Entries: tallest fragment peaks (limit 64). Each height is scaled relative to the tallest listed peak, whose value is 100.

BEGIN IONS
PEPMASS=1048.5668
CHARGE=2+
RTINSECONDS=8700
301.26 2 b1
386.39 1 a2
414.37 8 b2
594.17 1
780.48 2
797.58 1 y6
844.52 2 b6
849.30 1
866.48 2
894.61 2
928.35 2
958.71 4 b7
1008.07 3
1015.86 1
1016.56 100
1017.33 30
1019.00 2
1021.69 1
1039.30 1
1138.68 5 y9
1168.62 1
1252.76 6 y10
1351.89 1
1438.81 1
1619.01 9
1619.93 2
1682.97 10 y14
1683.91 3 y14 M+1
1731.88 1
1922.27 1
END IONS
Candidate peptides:
  [+229.1629]-ALPM[+15.9949]SVNPIMTQFFVR (confidence 99%)
Mods: a TMT 6/10/11-plex tag on the N-terminus and oxidation on M4 | Share of listed intensity explained: 20% | Backbone bonds with an ion: 5 of 15 | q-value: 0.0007 | From protein: Ribosome production factor 1 (PAPYR_6219, A0ABQ8UI52) | Location: 1287-1302 | Protein's organism: Paratrimastix pyriformis | Neutral mass: 2095.119 Da | Order not fixed by the main ion series: P3-V6, P8-M10, T11-R16

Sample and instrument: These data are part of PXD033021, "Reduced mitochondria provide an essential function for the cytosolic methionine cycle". Organism of origin: Paratrimastix pyriformis. Peptides were produced with trypsin as the protease. Fragmentation: CID; instrument: Orbitrap Fusion. Low-resolution MS/MS; allow 0.5 m/z on fragment masses.